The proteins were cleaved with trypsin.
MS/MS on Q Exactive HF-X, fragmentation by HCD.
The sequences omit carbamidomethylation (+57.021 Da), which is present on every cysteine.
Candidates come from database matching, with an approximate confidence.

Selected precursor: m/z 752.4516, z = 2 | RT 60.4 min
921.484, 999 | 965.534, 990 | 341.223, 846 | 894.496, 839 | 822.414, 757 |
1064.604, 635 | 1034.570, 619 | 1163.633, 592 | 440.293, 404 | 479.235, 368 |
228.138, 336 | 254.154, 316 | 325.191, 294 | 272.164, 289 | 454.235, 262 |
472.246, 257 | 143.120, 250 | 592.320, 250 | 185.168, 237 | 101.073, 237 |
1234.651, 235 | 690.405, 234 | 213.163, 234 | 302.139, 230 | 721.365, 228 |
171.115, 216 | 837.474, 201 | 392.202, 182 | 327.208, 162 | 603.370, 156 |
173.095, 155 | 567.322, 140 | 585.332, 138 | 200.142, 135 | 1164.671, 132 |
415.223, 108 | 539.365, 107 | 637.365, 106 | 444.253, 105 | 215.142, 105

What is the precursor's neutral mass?
Applying (m/z − 1.00728) × 2 yields 1502.889 Da.

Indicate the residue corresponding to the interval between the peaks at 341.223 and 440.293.
Between the peaks lies a gap of 99.070, matching valine (V), for which the residue mass is 99.068.

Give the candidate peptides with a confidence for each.
LVQVVAGFSPLFAR [confident]

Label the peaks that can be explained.
| m/z | ion |
|---|---|
| 965.534 | y9 |
| 341.223 | b3 |
| 894.496 | y8 |
| 1064.604 | y10 |
| 440.293 | b4 |
| 228.138 | int(VAG) |
| 185.168 | a2 |
| 101.073 | imm Q |
| 690.405 | y6 |
| 213.163 | b2 |
| 837.474 | y7 |
| 327.208 | int(VQV) |
| 603.370 | y5 |
| 539.365 | b5 |
| 637.365 | y12-H2O++ |
Further peaks fit a co-eluting peptide: GLTAEIVTEISNMK (2+, m/z 753.41): b2 171.115, b3 272.164, y3 392.202, b5 472.246, y4 479.235, b6 585.332, y5 592.320, y6 721.365, y7 822.414, y8 921.484, y9 1034.570, y11 1234.651